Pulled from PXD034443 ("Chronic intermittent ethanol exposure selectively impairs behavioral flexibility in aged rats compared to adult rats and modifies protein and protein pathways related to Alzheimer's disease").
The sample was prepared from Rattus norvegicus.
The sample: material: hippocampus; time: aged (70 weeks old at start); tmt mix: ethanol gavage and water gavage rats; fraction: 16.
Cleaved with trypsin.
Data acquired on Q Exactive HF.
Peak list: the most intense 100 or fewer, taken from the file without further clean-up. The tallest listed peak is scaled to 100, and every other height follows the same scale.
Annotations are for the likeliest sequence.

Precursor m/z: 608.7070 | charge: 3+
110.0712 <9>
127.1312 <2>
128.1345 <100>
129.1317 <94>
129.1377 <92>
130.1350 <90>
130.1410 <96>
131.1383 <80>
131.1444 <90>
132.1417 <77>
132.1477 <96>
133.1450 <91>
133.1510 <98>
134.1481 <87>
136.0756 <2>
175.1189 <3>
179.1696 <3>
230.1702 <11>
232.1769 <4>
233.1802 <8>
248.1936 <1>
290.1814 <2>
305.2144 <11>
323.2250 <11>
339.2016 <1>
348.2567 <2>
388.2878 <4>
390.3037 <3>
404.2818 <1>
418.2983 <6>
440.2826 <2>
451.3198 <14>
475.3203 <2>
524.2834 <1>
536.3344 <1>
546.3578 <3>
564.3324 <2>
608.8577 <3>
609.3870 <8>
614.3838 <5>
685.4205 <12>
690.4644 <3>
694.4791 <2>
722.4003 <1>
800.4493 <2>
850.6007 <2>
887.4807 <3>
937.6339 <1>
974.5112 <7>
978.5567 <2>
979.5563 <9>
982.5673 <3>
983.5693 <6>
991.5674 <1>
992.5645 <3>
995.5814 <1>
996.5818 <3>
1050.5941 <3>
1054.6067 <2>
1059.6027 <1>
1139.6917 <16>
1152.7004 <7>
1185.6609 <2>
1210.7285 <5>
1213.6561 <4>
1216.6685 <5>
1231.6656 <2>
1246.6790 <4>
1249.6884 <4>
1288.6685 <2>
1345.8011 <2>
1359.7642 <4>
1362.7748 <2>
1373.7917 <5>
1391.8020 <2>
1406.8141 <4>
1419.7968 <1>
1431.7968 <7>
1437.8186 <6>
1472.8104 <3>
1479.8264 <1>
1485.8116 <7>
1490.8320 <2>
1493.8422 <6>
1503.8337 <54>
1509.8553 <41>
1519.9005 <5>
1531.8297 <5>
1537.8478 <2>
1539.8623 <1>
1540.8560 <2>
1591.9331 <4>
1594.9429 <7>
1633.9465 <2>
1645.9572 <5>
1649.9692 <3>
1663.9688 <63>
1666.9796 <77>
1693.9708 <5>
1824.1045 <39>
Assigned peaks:
ion	m/z
y1	451.3198
y2	614.3838
y3	685.4205
y4	800.4493
y5	887.4807
y6	974.5112
y7	1406.8141
b1	418.2983
b2	850.6007
b3	937.6339
b5	1139.6917
b6	1210.7285
b7	1373.7917
a1	390.3037
a7	1345.8011
parent	1824.1045
imm. Y	136.0756
whole tag	305.2144
reporter	127.1312
reporter	128.1345
reporter	129.1317
reporter	129.1377
reporter	130.1350
reporter	130.1410
reporter	131.1383
reporter	131.1444
reporter	132.1417
reporter	132.1477
reporter	133.1450
reporter	133.1510
reporter	134.1481
Sequence: (tmtpro)-LK(tmtpro)SSDAYK(tmtpro)
How sure: probable, 90%
Mods: a TMTpro tag on the N-terminus, a TMTpro tag on K2 and a TMTpro tag on K8 | Mass error: +1.0 ppm | Share of listed intensity explained: 72% | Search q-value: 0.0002 | Protein's organism: Rattus norvegicus | Order not shown by the fragments: none